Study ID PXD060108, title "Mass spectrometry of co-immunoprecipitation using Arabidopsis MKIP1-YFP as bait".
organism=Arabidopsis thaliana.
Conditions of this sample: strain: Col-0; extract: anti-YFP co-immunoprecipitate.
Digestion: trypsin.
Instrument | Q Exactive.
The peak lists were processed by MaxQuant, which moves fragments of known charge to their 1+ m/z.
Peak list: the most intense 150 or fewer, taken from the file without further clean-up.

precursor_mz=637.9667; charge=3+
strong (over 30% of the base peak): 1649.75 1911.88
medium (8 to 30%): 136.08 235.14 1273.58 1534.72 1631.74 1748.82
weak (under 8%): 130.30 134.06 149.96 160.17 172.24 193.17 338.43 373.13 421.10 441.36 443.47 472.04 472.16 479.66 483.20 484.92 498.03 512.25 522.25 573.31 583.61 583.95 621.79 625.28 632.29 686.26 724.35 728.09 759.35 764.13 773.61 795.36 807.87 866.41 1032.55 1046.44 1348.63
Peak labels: 1911.88 is precursor, 1649.75 is y16, 1631.74 is y16-H2O, 1534.72 is y15, 136.08 is imm Y, 235.14 is a2, 1748.82 is y17, 1348.63 is y13, 512.25 is y15+++, 625.28 is y12++, 632.29 is precursor-NH3+++, 573.31 is y5, 724.35 is y14++
Proposed peptide: YVDSVVGGQIAPDNNIGR and a calcium ion in place of two protons (+37.947 Da), position not fixed by the fragments (confidence 0.40)
Measured neutral mass: 1910.878 Da